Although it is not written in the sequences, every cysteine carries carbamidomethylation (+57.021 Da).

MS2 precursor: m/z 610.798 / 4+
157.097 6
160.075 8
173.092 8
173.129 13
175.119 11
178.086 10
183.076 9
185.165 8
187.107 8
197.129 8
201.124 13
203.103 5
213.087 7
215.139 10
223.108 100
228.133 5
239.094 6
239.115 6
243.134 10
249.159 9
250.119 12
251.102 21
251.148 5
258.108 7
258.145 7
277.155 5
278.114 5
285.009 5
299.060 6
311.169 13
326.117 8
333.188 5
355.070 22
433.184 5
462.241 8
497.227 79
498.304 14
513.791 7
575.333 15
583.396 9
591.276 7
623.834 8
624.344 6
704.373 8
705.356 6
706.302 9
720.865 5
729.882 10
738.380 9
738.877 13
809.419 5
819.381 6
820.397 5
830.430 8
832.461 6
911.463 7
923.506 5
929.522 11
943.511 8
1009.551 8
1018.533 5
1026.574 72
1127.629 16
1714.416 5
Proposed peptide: SYEAGVLEDPDHTPPKELWTR [0.99]
Modified residues: none; Calculated monoisotopic mass: 2439.1707 Da; Bonds covered: 10 of 20; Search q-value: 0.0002; Protein's organism: Madurella mycetomatis; Measured neutral mass: 2439.163 Da; Peptide ends: one end was not made by the enzyme; Residues the ladder does not order: S1-Y2, E3-D9, P10-H12, W19-T20
What each peak is: 157.10 (int GV) | 175.12 (y1) | 213.09 (int DP) | 215.14 (int LE-CO) | 223.11 (a2) | 228.13 (int AGV) | 239.12 (int HT) | 243.13 (int LE) | 251.10 (b2) | 258.11 (int EAG) | 258.15 (int KE) | 462.24 (y3) | 513.79 (y8²⁺) | 575.33 (y4) | 623.83 (y10-H2O²⁺) | 704.37 (y5) | 729.88 (y12-H2O²⁺) | 738.88 (y12²⁺) | 832.46 (y6) | 929.52 (y7) | 1009.55 (y8-NH3) | 1026.57 (y8) | 1127.63 (y9)

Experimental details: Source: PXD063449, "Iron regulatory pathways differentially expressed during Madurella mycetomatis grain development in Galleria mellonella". The sample was sourced from Madurella mycetomatis. Sample conditions: strain: MM55; material: mycelia; treatment: iron limitation; time: 7 days; medium: iron-deplete yeast nitrogen base with glucose and glutamine, pH 6.5; extract: SDS lysate, FASP tryptic digest. The digest was prepared with trypsin. MS2 spectra: HCD, acquired on Q Exactive.